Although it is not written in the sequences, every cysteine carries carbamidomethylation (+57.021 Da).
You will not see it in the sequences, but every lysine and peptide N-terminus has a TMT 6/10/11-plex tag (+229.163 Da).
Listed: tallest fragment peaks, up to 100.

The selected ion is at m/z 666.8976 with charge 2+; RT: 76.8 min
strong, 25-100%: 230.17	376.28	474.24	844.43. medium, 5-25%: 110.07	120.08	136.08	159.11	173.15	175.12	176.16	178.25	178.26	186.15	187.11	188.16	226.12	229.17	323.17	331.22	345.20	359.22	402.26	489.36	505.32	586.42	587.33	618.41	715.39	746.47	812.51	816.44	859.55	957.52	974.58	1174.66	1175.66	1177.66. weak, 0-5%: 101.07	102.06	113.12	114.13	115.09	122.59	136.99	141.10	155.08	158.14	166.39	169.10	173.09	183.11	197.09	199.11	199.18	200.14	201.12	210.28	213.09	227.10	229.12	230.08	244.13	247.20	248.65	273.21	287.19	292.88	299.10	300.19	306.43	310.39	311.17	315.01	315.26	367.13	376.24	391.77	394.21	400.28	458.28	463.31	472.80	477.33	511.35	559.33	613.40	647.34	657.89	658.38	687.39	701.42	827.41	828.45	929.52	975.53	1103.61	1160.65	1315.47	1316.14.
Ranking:
  EDLQELK (secure)
Modifications: only the fixed ones
Elemental formula: C53[13C]8H103N11[15N]2O19
Calculated monoisotopic mass: 1331.7702 Da
Mass error: +7.8 ppm
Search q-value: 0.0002
Protein: Transcriptional repressor, CopY family (Dhaf_1935, B8FR60)
Protein's organism: Desulfitobacterium hafniense
Neutral mass: 1331.781 Da
Order not fixed by the main ion series: none
Peak identities: immonium Q (101.07); immonium E (102.06); tag ion (230.17); a1 (331.22); b1 (359.22); y1 (376.28); b2 (474.24); y2 (489.36); a3 (559.33); b3 (587.33); y3 (618.41); precursor-H2O 2+ (657.89); precursor-NH3 2+ (658.38); a4 (687.39); b4 (715.39); y4 (746.47); a5 (816.44); b5-NH3 (827.41); b5 (844.43); y5 (859.55); a6 (929.52); b6 (957.52); y6 (974.58)

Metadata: Source species: Desulfitobacterium hafniense DCB-2. Recorded for this sample: strain: DCB-2; material: cells; extract: OFF-Gel peptide fraction; fraction: 01. The digestion used trypsin. Instrument: Orbitrap Fusion Lumos (fragmentation by HCD).